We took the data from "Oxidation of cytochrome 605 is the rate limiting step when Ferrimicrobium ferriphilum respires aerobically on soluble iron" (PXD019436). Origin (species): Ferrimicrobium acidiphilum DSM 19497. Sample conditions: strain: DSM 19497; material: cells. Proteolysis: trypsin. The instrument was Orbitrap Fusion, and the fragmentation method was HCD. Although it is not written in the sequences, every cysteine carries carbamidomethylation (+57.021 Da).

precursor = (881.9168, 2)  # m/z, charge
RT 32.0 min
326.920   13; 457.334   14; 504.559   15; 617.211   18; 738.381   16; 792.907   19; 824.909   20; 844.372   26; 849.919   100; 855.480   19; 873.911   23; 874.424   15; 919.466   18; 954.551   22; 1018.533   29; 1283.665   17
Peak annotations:
mz,ion
919.466,y8
1018.533,y9
738.381,y13^2
617.211,b6
844.372,b8
849.919,p-CH4SO^2
Assignment: DGDEEAKVEM[Oxidation]VAANLR, 0.90
Molecular formula: C71H119N21O29S | Theoretical neutral mass: 1761.8203 Da | Mass error: -0.7 ppm | Intensity explained: 54% | Bonds covered: 4 of 15 | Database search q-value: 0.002 | Protein match: RNA polymerase sigma factor SigA (sigA, A0A0D8FTL8) | Protein positions: 65-80 | Observed mass: 1761.819 Da